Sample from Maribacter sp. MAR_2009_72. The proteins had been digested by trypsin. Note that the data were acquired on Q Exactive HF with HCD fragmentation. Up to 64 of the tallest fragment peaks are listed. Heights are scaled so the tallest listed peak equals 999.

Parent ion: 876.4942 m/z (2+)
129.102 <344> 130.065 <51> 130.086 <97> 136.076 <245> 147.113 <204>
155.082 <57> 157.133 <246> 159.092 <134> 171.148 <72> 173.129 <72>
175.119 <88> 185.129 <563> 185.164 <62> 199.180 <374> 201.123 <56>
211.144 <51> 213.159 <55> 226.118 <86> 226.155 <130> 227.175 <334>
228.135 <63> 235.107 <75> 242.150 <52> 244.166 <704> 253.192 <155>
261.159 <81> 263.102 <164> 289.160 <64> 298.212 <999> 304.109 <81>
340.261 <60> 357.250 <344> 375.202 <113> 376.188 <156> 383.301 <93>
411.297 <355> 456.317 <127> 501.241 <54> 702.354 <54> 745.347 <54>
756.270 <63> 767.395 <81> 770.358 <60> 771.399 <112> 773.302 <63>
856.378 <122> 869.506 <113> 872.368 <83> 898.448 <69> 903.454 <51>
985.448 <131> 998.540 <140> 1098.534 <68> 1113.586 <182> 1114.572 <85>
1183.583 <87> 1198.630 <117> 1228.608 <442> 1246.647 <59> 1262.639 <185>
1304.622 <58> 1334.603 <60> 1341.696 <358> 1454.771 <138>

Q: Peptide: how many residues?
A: 16 amino acid residues.

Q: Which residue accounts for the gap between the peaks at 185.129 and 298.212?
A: Difference 113.083, in line with leucine or isoleucine (L/I) (residue mass 113.084).

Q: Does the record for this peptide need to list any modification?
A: No, none to report.

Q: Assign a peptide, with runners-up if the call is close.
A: AIILLDDEGNEIVLPK (almost certain, 99%)

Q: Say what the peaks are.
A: y1-H2O+ = 129.102 | y1-NH3+ = 130.086 | y1+ = 147.113 | a2+ = 157.133 | b2+ = 185.129 | int(IV-CO) = 185.164 | int(II-CO) = 199.180 | int(LP) = 211.144 | int(IV) = 213.159 | y2-H2O+ = 226.155 | int(II) = 227.175 | y2+ = 244.166 | b3+ = 298.212 | int(IIL) = 340.261 | y3+ = 357.250 | a4+ = 383.301 | b4+ = 411.297 | y4+ = 456.317 | y8+ = 869.506 | y10+ = 1113.586 | b11+ = 1183.583 | y11+ = 1228.608 | y12+ = 1341.696 | y13+ = 1454.771